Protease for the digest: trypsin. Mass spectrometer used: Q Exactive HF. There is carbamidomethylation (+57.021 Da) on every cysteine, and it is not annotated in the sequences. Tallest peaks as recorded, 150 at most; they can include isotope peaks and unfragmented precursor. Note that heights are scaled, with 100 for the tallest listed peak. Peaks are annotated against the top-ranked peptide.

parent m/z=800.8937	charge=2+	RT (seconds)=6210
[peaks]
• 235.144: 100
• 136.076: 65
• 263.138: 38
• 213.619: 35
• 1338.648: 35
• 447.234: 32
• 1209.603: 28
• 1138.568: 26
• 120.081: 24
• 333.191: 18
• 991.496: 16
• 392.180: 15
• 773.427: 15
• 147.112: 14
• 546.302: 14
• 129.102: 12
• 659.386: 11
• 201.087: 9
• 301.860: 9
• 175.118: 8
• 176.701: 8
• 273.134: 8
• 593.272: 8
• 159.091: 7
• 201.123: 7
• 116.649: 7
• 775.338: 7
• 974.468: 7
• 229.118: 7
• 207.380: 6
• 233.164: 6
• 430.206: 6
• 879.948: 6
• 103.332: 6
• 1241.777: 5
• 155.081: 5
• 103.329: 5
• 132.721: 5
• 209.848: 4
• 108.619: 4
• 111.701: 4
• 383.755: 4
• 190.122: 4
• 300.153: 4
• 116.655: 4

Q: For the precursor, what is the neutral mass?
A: With 1.00728 as the proton mass, (m/z − 1.00728) × 2 = 1599.773 Da.

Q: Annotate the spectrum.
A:
- y1, 147.11
- y2, 333.19
- y3, 447.23
- y4, 546.30
- y5, 659.39
- y6, 773.43
- y7, 991.50
- y8, 1138.57
- y9, 1209.60
- y10, 1338.65
- b2, 263.14
- b3, 392.18
- y1-H2O, 129.10
- y3-NH3, 430.21
- y7-NH3, 974.47
- a2, 235.14
- internal EA, 201.09
- internal VE-CO, 201.12
- internal VE, 229.12
- internal VEA, 300.15
- internal FW[+31.9898]NL, 593.27
- imm F, 120.08
- imm Y, 136.08
- imm W, 159.09

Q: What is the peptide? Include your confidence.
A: YVEAFW[+31.9898]NLVNWK
Certainty: probable

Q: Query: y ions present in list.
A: y1, y2, y3, y4, y5, y6, y7, y8, y9 and y10.

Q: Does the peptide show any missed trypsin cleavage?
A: No site was missed.

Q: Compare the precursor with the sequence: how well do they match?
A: The calculated m/z equals 800.8934; accordingly, the error equals +0.4 ppm.